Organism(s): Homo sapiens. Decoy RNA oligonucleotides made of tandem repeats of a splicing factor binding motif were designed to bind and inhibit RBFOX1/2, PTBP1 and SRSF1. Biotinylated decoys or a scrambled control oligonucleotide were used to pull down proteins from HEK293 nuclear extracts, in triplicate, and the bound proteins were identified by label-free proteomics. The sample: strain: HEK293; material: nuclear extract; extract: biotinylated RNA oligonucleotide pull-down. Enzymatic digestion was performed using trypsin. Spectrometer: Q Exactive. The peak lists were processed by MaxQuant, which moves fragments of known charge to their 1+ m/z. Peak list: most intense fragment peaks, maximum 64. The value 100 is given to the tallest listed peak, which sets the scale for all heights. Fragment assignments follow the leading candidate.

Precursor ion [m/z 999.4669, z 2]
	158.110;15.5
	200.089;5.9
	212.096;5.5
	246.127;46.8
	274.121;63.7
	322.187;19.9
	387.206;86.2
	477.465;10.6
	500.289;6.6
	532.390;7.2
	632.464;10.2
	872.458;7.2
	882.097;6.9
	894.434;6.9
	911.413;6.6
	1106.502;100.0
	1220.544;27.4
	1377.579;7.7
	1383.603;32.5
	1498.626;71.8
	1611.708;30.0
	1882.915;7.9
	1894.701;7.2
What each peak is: y2 = 322.187 | y7 = 894.434 | y9 = 1106.502 | y10 = 1220.544 | y11 = 1383.603 | y12 = 1498.626 | y13 = 1611.708 | b2 = 274.121 | b3 = 387.206 | b4 = 500.289 | a2 = 246.127
Peptide: C[+57.0215]LLIDYNPDSQELDFR (0.99)
Modified residues: carbamidomethylation on C1
Calculated mass: 1996.9200 Da
Precursor error: -0.4 ppm
Explained intensity: 83%
Bonds covered: 8 of 15
Species: Homo sapiens